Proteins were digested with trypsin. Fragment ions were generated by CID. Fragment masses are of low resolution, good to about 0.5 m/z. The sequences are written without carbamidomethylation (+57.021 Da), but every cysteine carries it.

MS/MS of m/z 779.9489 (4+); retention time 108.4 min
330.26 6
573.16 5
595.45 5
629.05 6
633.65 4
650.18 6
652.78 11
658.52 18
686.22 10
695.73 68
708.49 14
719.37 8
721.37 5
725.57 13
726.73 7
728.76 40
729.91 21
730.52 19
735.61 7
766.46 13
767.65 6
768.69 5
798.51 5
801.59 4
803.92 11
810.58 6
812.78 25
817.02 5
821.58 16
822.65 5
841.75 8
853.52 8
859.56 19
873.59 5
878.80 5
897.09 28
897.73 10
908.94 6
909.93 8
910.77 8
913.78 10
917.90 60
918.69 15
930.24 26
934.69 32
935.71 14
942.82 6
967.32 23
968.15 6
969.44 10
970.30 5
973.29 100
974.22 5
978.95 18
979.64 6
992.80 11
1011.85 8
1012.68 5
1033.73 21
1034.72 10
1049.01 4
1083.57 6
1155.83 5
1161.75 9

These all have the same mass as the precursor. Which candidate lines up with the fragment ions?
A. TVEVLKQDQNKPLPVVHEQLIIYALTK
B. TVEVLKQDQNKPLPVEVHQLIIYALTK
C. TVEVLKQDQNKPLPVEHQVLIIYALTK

Choice C (TVEVLKQDQNKPLPVEHQVLIIYALTK). b and y ions that find a matching peak: 19 for A, 21 for B and 26 for C.

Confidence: 99%
Explained peaks: y5 at 595.45, y6 at 708.49, y7 at 821.58, y8 at 934.69, y9 at 1033.73, y10 at 1161.75, y14++ at 812.78, y16++ at 917.90, y22+++ at 859.56, y23+++ at 897.09, y24+++ at 930.24, y25+++ at 973.29, b3 at 330.26, b7 at 798.51, b10 at 1155.83, b17++ at 978.95, b18+++ at 695.73, b19+++ at 728.76, b20+++ at 766.46, b8 or b24-H2O+++ at 913.78, y7 isotope at 822.65, y8 isotope at 935.71, y9 isotope at 1034.72